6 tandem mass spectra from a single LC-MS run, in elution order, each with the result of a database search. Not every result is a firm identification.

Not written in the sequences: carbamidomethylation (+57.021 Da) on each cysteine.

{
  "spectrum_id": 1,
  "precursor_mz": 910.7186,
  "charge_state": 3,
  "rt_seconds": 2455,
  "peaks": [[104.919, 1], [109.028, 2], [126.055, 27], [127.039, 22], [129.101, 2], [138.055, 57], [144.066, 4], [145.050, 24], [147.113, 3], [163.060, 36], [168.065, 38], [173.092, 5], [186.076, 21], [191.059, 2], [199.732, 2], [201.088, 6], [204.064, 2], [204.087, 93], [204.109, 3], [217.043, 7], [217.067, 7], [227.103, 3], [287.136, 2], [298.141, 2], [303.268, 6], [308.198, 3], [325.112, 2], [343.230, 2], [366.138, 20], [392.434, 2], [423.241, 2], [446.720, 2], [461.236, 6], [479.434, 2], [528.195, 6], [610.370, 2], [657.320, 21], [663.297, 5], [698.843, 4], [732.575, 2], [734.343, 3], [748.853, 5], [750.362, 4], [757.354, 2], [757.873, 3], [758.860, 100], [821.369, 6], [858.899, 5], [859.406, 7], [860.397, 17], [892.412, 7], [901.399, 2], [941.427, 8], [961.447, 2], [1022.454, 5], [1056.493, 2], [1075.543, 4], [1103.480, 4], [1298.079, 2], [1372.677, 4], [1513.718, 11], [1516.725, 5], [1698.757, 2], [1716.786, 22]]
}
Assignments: y1 +K = 147.113 | y4 +QGE = 461.236 | y6 +SD = 663.297 | y7 +A = 734.343 | y8 +S = 821.369 | y9 +A = 892.412 | y13^2+ = 657.320 | b2 +AE = 201.088 | b3 +P = 298.141 | y1-H2O = 129.101 | a2 = 173.092 | HexNAc fragment oxonium = 138.055 | HexNAc fragment oxonium = 144.066 | HexNAc-2H2O oxonium = 168.065 | HexNAc-H2O oxonium = 186.076 | HexNAc oxonium = 204.087 | HexHexNAc oxonium = 366.138 | Hex2HexNAc oxonium = 528.195 | Y0^2+ = 757.354 | Y1^2+ = 858.899 | Y0 = 1513.718 | Y1 = 1716.786 | int. EP = 227.103 | int. PPL = 308.198 | Y1^2+ isotope = 859.406
Proposed peptides:
- AEPPLN(HexNAc2Hex5)ASASDQGEK | very likely
Formula: C108H176N20O61
Theoretical neutral mass: 2729.1285 Da
Bond coverage: 8 of 14

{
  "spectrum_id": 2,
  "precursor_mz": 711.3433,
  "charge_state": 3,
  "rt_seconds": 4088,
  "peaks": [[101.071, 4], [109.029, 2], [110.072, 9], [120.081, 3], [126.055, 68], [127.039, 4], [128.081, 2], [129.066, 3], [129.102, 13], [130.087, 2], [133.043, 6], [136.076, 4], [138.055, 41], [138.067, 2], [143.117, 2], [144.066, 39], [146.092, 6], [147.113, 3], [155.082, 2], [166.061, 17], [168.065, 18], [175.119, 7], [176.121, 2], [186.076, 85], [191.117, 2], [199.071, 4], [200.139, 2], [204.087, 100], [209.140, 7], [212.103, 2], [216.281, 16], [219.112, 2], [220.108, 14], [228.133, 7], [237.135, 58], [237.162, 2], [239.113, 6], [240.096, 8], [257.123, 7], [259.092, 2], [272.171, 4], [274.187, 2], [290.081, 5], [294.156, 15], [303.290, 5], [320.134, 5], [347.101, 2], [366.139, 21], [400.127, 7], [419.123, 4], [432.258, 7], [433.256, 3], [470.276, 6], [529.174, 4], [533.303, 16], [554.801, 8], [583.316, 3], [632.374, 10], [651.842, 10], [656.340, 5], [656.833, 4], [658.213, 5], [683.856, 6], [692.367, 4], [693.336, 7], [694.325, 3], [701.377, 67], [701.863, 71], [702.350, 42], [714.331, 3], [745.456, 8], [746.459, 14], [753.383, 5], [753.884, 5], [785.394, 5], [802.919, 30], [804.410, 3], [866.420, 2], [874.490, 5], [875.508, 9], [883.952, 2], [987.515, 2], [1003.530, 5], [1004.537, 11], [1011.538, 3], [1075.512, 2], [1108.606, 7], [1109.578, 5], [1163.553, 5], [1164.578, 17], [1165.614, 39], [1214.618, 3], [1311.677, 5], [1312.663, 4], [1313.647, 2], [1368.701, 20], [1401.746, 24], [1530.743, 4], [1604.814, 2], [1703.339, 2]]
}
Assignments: y1 +R = 175.119 | y2 +P = 272.171 | y4 +PT = 470.276 | y9 = 1011.538 | y10 +P = 1108.606 | y10^2+ = 554.801 | y11 +G = 1165.614 | y11^2+ = 583.316 | y12^2+ +H = 651.842 | b2 +VH = 237.135 | b3 +G = 294.156 | a2 = 209.140 | HexNAc fragment oxonium = 138.055 | HexNAc fragment oxonium = 144.066 | HexNAc-2H2O oxonium = 168.065 | HexNAc-H2O oxonium = 186.076 | HexNAc oxonium = 204.087 | HexHexNAc oxonium = 366.139 | Y0^2+ = 701.377 | Y1^2+ = 802.919 | Y0 = 1401.746 | Y1 = 1604.814 | int. GP = 155.082 | imm. H = 110.072 | y1 isotope = 176.121
Proposed peptides:
- VHGPPTETLPTPR and O-linked sugar of composition HexNAc2Hex2 (+730.264 Da), position not fixed by the fragments | very likely

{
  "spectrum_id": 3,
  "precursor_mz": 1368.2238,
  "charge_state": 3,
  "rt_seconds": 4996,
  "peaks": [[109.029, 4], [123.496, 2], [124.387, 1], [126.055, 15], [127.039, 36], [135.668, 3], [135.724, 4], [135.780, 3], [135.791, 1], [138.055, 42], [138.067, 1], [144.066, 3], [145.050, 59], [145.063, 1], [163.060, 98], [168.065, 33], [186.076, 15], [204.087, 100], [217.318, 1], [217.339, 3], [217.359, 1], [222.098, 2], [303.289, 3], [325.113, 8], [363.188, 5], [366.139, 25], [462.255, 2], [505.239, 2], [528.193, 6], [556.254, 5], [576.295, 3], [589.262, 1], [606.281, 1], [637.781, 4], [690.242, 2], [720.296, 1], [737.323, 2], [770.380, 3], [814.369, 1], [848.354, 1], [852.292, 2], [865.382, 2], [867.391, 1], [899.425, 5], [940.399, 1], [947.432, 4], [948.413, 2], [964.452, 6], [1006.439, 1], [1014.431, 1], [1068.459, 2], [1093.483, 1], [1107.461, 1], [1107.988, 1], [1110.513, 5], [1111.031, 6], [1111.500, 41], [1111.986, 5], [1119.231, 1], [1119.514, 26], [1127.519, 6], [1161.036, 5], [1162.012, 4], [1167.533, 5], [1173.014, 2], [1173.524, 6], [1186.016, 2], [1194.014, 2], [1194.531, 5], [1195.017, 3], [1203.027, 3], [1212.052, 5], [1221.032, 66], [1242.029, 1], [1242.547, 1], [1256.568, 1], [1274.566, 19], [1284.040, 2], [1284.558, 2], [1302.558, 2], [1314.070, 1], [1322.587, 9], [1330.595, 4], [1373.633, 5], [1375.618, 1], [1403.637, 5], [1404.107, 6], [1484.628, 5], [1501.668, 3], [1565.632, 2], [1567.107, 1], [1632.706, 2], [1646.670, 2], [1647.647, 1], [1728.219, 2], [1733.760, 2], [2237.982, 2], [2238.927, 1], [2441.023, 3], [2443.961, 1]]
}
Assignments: y3 +SEK = 363.188 | y4 +V = 462.255 | y5 +N = 576.295 | y7 +GH = 770.380 | y8 +E = 899.425 | y9 +D = 1014.431 | y10 +P = 1111.500 | y10^2+ = 556.254 | y11 +Y = 1274.566 | y11^2+ = 637.781 | y12 +V = 1373.633 | y13 +Q = 1501.668 | y14 +M = 1632.706 | y15 +T = 1733.760 | y15^2+ = 867.391 | b5 = 505.239 | b6 +T = 606.281 | b7 +M = 737.323 | b8 +Q = 865.382 | b9 +V = 964.452 | b10 +Y = 1127.519 | y10-H2O = 1093.483 | y11-H2O = 1256.568 | y16-NH3^2+ = 940.399 | b6-NH3 = 589.262 | b7-NH3 = 720.296 | b8-NH3 = 848.354 | b9-NH3 = 947.432 | b12-NH3 = 1322.587 | HexNAc fragment oxonium = 138.055 | HexNAc fragment oxonium = 144.066 | HexNAc-2H2O oxonium = 168.065 | HexNAc-H2O oxonium = 186.076 | HexNAc oxonium = 204.087 | HexHexNAc oxonium = 366.139 | Hex2HexNAc oxonium = 528.193 | Y1^3+ = 814.369 | Y0^2+ = 1119.514 | Y1^2+ = 1221.032 | Y3^2+ = 1403.637 | Y4^2+ = 1484.628 | Y0 = 2237.982
Proposed peptides:
- AGVNYTMQVYPDEGHNVSEK and an N-glycan of composition HexNAc2Hex9 (+1864.634 Da), position not fixed by the fragments | very likely

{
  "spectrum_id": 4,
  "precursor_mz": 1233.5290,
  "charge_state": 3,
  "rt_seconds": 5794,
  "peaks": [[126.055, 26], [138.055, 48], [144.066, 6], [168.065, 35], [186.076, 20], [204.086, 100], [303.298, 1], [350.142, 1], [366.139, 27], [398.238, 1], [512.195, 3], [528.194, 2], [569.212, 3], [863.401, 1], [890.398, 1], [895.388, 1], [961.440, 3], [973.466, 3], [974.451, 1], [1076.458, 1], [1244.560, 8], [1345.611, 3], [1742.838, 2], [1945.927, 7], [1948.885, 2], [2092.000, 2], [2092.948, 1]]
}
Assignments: y7 = 890.398 | y8 +A = 961.440 | y9 +D = 1076.458 | y11 +PA = 1244.560 | y12 +T = 1345.611 | b4 = 398.238 | HexNAc fragment oxonium = 138.055 | HexNAc fragment oxonium = 144.066 | HexNAc-2H2O oxonium = 168.065 | HexNAc-H2O oxonium = 186.076 | HexNAc oxonium = 204.086 | HexHexNAc oxonium = 366.139 | HexHexNAcFuc oxonium = 512.195 | Hex2HexNAc oxonium = 528.194 | Y1^2+ = 973.466 | Y0 = 1742.838 | Y1 = 1945.927 | Y1+Fuc = 2092.000
Proposed peptides:
- IGNITPADAGTYYCVK carrying about 1956 Da of N-glycan of unsettled composition | very likely

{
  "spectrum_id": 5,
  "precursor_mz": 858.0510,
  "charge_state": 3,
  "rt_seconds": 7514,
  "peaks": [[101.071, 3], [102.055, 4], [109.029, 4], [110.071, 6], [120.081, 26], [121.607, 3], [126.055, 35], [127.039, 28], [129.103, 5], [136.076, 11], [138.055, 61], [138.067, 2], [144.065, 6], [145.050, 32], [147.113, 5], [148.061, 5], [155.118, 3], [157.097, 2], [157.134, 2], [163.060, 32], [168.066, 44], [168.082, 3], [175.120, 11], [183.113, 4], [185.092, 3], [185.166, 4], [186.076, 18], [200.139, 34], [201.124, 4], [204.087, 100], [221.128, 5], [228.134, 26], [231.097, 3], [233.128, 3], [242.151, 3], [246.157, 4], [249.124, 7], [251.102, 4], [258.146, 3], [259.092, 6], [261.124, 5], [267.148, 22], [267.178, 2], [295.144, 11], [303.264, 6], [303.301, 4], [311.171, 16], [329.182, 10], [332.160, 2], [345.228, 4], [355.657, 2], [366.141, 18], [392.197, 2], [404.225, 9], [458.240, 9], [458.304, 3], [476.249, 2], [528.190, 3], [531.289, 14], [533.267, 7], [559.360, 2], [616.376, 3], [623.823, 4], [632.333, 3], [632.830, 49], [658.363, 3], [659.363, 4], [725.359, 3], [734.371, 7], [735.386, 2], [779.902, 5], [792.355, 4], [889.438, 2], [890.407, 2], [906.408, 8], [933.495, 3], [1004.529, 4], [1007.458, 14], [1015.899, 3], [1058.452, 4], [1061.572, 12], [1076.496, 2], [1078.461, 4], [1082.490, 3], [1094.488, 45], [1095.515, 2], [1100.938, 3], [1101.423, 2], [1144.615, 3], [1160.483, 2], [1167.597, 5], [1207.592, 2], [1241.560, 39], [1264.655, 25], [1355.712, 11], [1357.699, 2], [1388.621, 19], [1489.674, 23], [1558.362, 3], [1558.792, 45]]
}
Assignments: y1 +R = 175.120 | y3 +GI = 345.228 | y4 +L = 458.304 | y5 +T = 559.360 | y6 +G = 616.376 | y10 = 1061.572 | y10^2+ = 531.289 | b2 +FF = 295.144 | b3 +P = 392.197 | a2 = 267.148 | HexNAc fragment oxonium = 138.055 | HexNAc fragment oxonium = 144.065 | HexNAc-2H2O oxonium = 168.066 | HexNAc-H2O oxonium = 186.076 | HexNAc oxonium = 204.087 | HexHexNAc oxonium = 366.141 | Hex2HexNAc oxonium = 528.190 | Y1^2+ = 779.902 | Y0 = 1355.712 | Y1 = 1558.792 | int. GTLG = 329.182 | int. PYA = 332.160 | imm. F = 120.081 | imm. Y = 136.076
Proposed peptides:
- FFPYAN(HexNAc2Hex5)GTLGIR | very likely
Formula: C111H170N18O51
Theoretical neutral mass: 2571.1262 Da
Bond coverage: 7 of 11

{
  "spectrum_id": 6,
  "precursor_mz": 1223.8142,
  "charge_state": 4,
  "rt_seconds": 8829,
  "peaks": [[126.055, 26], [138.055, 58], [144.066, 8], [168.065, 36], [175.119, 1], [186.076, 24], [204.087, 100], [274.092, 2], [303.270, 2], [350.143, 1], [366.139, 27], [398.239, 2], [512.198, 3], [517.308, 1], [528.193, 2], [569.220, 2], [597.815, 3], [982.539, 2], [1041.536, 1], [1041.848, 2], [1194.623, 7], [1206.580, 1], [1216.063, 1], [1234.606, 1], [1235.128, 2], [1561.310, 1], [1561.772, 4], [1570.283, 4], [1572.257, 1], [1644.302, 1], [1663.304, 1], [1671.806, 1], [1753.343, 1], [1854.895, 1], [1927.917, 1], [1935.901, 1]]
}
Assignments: none
Proposed peptides: no confident match

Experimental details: Origin (species): Homo sapiens. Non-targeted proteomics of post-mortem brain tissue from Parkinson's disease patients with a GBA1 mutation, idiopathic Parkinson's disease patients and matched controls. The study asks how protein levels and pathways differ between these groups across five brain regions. Sample details: material: brain tissue; clinical group: idiopathic Parkinson's disease. Proteins were subjected to digestion with trypsin. Acquisition: HCD on Q Exactive HF.